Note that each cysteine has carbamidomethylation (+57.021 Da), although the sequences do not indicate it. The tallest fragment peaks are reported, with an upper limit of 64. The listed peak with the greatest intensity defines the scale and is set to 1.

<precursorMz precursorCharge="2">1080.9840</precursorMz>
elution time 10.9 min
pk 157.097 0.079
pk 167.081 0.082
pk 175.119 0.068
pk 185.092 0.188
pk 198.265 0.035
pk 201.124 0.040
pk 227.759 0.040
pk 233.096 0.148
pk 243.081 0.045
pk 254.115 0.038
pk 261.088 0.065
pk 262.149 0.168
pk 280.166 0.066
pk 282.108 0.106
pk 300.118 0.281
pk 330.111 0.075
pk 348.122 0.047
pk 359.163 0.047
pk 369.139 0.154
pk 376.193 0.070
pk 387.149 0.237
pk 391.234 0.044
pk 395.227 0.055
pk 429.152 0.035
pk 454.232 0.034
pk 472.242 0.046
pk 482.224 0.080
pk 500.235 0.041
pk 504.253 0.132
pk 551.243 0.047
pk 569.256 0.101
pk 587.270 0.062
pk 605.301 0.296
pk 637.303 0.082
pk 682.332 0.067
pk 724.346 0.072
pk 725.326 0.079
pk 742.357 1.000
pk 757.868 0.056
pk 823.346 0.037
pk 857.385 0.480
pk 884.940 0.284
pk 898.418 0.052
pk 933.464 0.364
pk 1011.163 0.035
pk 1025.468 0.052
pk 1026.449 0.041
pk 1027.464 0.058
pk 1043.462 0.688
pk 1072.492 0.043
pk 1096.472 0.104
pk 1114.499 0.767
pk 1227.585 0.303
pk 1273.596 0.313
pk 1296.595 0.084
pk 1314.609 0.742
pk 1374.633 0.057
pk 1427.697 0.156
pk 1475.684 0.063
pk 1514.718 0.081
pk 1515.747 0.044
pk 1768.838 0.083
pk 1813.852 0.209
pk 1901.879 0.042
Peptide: EMSPSDSLSLAWDHTQNSR (0.99)
PTMs: none | Molecular formula: C89H137N27O34S | Matched intensity: 73% | Bonds covered: 15 of 18 | Residues whose order the peaks leave open: E1-M2, P4-D6
Peak identities: int(SP-CO) (157.097), int(SP-H2O) (167.081), y1 (175.119), int(SP) (185.092), int(SL) (201.124), a2 (233.096), b2-H2O (243.081), b2 (261.088), y2 (262.149), int(PSD-H2O) (282.108), int(PSD) (300.118), b3-H2O (330.111), b3 (348.122), y3-NH3 (359.163), y3 (376.193), int(SPSD) (387.149), int(PSDSL) (500.235), y4 (504.253), y5 (605.301), y6-H2O (724.346), y6-NH3 (725.326), y6 (742.357), y13^2+ (757.868), y7 (857.385), y16-H2O^2+ (898.418), y8 (1043.462), y9 (1114.499), y10 (1227.585), y11-H2O (1296.595), y11 (1314.609), y12 (1427.697), y13 (1514.718), y16 (1813.852)

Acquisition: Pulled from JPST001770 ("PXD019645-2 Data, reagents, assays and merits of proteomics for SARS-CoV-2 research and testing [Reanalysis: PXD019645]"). The protease here was trypsin. Source instrument: Orbitrap Fusion Lumos.